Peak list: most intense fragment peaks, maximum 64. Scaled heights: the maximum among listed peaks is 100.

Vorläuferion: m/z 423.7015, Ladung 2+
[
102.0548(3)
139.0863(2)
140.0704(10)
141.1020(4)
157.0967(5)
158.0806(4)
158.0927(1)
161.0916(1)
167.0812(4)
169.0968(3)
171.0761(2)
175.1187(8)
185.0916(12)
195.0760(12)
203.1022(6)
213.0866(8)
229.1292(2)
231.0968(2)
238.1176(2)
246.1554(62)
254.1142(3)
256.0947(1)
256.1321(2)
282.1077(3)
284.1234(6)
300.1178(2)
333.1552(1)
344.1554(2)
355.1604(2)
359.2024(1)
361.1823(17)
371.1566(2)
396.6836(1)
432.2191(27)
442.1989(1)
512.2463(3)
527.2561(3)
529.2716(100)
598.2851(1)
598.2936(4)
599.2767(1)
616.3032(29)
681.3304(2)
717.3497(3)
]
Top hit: ETSPADAR
Match confidence: confident
Alternatives: none
Formula: C33H55N11O15 | Monoisotopic mass: 845.3879 Da | Precursor error: +0.6 ppm | Explained intensity: 86% | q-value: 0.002 | Order taken from the database: none
Identified fragments:
y1	175.1187
y2	246.1554
y3	361.1823
y4	432.2191
y5	529.2716
y6	616.3032
y7	717.3497
b2	231.0968
y1-NH3	158.0927
y2-NH3	229.1292
y3-NH3	344.1554
y5-NH3	512.2463
y5-H2O^2	256.1321
y6-H2O	598.2936
y6-NH3	599.2767
b2-H2O	213.0866
b3-H2O	300.1178
a1	102.0548
a2	203.1022
int PA-CO	141.1020
int SP-CO	157.0967
int SP-H2O	167.0812
int PA	169.0968
int SP	185.0916
int PAD	284.1234
int PADA	355.1604
int SPAD	371.1566

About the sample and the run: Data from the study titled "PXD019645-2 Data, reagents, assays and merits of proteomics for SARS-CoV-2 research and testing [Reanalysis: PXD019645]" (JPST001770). Cleaved with trypsin. Instrument | Orbitrap Fusion Lumos.